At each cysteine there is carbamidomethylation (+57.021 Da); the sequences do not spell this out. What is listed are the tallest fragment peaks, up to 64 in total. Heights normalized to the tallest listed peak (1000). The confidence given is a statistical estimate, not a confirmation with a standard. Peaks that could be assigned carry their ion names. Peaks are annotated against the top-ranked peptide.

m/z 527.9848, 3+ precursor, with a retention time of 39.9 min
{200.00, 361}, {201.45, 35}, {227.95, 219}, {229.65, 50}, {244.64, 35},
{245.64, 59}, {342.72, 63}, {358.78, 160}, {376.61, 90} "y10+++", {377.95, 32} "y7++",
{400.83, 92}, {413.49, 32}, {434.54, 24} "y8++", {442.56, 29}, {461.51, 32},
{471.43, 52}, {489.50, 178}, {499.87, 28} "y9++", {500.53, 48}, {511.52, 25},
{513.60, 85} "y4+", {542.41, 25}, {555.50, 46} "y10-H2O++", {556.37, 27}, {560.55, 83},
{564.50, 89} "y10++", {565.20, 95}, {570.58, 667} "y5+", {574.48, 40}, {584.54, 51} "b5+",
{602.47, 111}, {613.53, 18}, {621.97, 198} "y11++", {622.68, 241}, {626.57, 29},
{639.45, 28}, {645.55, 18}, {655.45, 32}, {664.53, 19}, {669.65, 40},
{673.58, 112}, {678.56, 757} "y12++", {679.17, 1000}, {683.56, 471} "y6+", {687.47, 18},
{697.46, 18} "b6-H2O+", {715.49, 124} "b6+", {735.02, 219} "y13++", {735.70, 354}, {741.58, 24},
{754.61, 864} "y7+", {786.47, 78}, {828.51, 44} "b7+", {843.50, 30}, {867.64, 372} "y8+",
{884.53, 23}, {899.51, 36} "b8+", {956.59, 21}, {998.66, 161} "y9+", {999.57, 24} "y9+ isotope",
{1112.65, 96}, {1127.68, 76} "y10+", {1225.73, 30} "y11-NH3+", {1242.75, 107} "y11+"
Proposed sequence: LLLDEMIALGIRPK (99%)
Mods: none
Formula: C72H128N18O19S
Monoisotopic mass: 1580.9324 Da
Mass error: +0.1 ppm
Explained intensity: 53%
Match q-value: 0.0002
Stretches of unproven order: I11-K14

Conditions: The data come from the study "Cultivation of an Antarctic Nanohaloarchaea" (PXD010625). Experimental condition: run type: fraction series; organism: Candidatus Nanohaloarchaeum antarcticus with Halorubrum lacusprofundi (enrichment co-culture); material: cells (whole cell protein extract); extract: SDS-PAGE gel slice, in-gel trypsin digest; fraction: gel slice 52-95 kDa. The peptides come from proteins digested with trypsin. The peptides were measured on Orbitrap Fusion Lumos. Fragment tolerance: 0.5 m/z.